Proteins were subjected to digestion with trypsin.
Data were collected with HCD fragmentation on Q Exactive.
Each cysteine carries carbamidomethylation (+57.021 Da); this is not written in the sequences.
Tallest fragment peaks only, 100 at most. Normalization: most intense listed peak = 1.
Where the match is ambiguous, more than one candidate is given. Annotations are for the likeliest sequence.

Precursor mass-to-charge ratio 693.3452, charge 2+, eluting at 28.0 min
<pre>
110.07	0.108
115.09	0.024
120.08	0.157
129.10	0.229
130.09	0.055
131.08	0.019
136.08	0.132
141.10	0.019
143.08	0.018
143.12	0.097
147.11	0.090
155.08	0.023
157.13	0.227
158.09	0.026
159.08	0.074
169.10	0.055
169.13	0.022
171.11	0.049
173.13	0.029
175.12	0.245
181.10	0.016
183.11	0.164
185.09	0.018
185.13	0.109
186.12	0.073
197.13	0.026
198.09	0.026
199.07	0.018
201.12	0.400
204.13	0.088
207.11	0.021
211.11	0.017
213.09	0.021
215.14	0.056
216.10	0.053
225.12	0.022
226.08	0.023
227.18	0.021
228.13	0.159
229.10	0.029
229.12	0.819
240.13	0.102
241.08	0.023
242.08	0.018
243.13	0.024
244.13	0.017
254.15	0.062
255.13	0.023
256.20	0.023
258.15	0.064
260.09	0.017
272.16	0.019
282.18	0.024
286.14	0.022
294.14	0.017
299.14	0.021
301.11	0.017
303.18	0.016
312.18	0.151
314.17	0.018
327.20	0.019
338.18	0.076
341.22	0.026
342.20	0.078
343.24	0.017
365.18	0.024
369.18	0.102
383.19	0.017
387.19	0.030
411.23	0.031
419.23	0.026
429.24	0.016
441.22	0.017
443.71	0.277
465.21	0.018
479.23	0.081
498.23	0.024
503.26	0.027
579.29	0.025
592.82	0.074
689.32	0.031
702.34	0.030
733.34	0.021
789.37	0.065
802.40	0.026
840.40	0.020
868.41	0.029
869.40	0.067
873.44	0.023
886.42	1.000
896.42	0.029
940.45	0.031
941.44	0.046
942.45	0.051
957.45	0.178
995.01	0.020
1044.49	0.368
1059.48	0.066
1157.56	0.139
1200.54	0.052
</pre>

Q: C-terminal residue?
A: Arginine, i.e. R.

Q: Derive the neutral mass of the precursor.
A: First m/z − 1.00728, then × 2: 1384.676 Da.

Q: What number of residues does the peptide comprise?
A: The peptide has 12 residues.

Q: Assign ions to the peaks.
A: {"175.12": "y(1)", "312.18": "y(2)", "441.22": "y(3)", "702.34": "y(5)", "789.37": "y(6)", "886.42": "y(7)", "443.71": "y(7) 2+", "957.45": "y(8)", "479.23": "y(8) 2+", "1044.49": "y(9)", "1157.56": "y(10)", "579.29": "y(10) 2+", "229.12": "b(2)", "342.20": "b(3)", "429.24": "b(4)", "158.09": "y(1)-NH3", "868.41": "y(7)-H2O", "869.40": "y(7)-NH3", "211.11": "b(2)-H2O", "411.23": "b(4)-H2O", "201.12": "a(2)", "141.10": "AP-CO internal", "169.10": "AP internal", "185.09": "PS internal", "215.14": "EI-CO internal", "225.12": "EI-H2O internal", "243.13": "EI internal", "254.15": "ISA-H2O internal", "272.16": "ISA internal", "299.14": "PSN internal", "110.07": "immonium H", "120.08": "immonium F"}

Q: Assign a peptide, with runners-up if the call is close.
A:
#1 VEISAPSNFEHR (confident, 99%)
Another precursor seems to contribute: TGGTQTDLFTCGK/2 at m/z 693.32, with y(1) 147.11, b(2) 159.08, y(2) 204.13, b(3) 216.10, y(4) 465.21, y(7) 840.40, y(8) 941.44